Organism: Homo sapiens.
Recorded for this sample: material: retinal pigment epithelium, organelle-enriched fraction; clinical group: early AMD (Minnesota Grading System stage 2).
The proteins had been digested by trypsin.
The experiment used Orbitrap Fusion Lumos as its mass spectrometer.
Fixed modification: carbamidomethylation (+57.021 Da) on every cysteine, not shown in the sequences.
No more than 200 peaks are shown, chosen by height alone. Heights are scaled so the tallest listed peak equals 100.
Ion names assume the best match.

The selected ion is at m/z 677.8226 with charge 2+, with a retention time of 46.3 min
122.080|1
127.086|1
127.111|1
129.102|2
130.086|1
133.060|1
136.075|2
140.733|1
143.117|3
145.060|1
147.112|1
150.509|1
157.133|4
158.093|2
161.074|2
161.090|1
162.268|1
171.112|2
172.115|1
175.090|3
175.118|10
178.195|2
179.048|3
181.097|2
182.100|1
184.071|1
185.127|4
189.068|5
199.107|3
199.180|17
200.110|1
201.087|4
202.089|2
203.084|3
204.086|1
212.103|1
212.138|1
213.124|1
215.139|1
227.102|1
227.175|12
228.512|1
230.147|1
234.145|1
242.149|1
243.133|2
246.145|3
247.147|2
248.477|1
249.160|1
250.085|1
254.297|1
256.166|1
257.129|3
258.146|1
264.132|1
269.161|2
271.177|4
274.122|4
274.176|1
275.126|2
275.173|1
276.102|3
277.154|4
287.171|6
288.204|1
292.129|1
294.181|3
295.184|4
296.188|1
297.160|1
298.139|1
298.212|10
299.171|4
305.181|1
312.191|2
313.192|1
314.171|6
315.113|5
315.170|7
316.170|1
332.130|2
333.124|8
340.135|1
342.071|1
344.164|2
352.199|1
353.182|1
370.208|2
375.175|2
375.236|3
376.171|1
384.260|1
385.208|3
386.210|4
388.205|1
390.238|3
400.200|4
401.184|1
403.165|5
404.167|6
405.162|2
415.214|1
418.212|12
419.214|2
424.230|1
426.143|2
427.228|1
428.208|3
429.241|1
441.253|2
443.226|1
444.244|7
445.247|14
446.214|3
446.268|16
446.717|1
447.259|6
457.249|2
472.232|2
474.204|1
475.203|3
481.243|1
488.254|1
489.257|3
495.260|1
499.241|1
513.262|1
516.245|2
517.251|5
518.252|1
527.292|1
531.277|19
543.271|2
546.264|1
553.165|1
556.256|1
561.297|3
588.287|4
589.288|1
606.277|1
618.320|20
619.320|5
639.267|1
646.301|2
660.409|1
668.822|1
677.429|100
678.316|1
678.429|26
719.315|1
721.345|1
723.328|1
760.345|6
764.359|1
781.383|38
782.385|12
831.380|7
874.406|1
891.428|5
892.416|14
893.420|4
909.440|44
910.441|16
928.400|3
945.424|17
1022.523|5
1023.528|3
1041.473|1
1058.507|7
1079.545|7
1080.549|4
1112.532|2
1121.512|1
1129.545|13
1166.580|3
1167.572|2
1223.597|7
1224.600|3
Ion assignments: y8 909.44, y7 781.38, y6 618.32, y10-H2O 2+ 531.28, y4 446.27, y8 isotope 910.44, y8-NH3 892.42, y7 isotope 782.39, y1 175.12, b4 333.12, y10 1079.55, y12 1223.60, y9 1022.52, y8-H2O 891.43, b4-H2O 315.11, y6 isotope 619.32, b2 189.07, y8-NH3 isotope 893.42, y10 isotope 1080.55, GIQ internal 299.17, y2-NH3 271.18, y12 isotope 1224.60, y5 561.30, GI-CO internal 143.12, y3 375.24, b3 276.10, y11 1166.58, y9 isotope 1023.53, immonium Y 136.08, GI internal 171.11, y1-NH3 158.09, a2 161.07, prec-H2O 2+ 668.82, SGI internal 258.15, IQ internal 242.15, y2 288.20, b6-H2O 556.26, QY internal 292.13, y4-NH3 429.24, y7-NH3 764.36, b7-H2O 719.32, QY-CO internal 264.13, GS internal 145.06
Hits:
1. MGSGIQYGDASLR	99%
Chemical formula: C56H91N17O20S
Mass error: -3.0 ppm
Explained intensity: 38%
Backbone bonds with an ion: 12 of 12
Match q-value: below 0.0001
From protein: Ras-related protein Rab-4B (RAB4B, P61018)
Protein positions: 183-195
Taxon: Homo sapiens
Measured neutral mass: 1353.631 Da
Stretches of unproven order: none
Probable second peptide in the scan: LIAINANDPEASK/2 at m/z 678.36, with y1 147.11, b2 227.18, y2 234.15, b3 298.21, y3 305.18, y6 646.30, y7 760.35, y8 831.38, y9 945.42, y10 1058.51, y11 1129.55